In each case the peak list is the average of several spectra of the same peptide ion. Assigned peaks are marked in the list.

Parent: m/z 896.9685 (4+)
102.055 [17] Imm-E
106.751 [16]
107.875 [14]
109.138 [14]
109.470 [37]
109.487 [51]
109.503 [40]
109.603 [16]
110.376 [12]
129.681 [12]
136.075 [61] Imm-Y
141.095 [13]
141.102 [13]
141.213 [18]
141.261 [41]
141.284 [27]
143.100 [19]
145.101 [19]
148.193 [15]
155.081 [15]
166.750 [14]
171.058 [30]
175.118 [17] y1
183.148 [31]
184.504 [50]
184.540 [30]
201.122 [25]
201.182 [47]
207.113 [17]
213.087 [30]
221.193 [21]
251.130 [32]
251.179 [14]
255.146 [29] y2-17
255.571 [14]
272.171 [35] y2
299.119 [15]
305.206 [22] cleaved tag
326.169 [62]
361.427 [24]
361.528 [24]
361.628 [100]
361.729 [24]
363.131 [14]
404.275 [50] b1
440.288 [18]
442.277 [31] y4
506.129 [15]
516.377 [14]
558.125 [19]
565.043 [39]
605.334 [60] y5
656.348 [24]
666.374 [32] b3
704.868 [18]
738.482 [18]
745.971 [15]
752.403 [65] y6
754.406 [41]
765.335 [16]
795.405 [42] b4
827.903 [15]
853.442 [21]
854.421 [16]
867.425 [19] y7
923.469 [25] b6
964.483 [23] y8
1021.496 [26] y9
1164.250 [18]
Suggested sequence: [iTRAQ8plex]-VFDEAGALDK[iTRAQ8plex]LEAFTSFNGPDFYGLPR 0.90
Intensity explained: 30% | Bonds covered: 12 of 26 | Organism: Arabidopsis thaliana

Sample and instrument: The sample analysed here came from Arabidopsis thaliana. Note that fragmentation was by HCD.